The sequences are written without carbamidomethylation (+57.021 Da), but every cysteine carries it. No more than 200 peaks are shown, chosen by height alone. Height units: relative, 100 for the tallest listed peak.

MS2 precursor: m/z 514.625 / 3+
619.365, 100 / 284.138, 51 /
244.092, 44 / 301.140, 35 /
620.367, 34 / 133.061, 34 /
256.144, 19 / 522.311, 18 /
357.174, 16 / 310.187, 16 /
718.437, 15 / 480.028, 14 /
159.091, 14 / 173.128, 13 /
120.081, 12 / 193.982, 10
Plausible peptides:
* DQLALPWVPPHLR - high, 90%
Chemical formula: C73H112N20O17; Theoretical neutral mass: 1540.8514 Da; Matched intensity: 73%; Bonds covered: 5 of 12; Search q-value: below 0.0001; Protein: Coiled-coil domain-containing protein 22 (CCDC22, O60826); Precursor neutral mass: 1540.853 Da; Order not fixed by the main ion series: D1-Q2, A4-W7, P10-R13
Fragment assignments: 159.09 = Imm-W, 244.09 = b2, 256.14 = int(PW-CO), 284.14 = int(PW), 310.19 = y5^2, 357.17 = b3, 522.31 = y4, 619.37 = y5, 620.37 = y5 M+1, 718.44 = y6

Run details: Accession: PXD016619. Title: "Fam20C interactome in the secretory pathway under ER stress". organism=Homo sapiens. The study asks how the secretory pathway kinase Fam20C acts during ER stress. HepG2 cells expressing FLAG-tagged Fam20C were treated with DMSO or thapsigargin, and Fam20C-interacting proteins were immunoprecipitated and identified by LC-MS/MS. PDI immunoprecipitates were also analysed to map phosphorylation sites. Sample details: strain: HepG2; material: cells; genotype: FLAG-tagged Fam20C overexpression; extract: anti-FLAG immunoprecipitation, in-gel digest. Digest: trypsin. The instrument in this experiment was Q Exactive; ions were fragmented by HCD.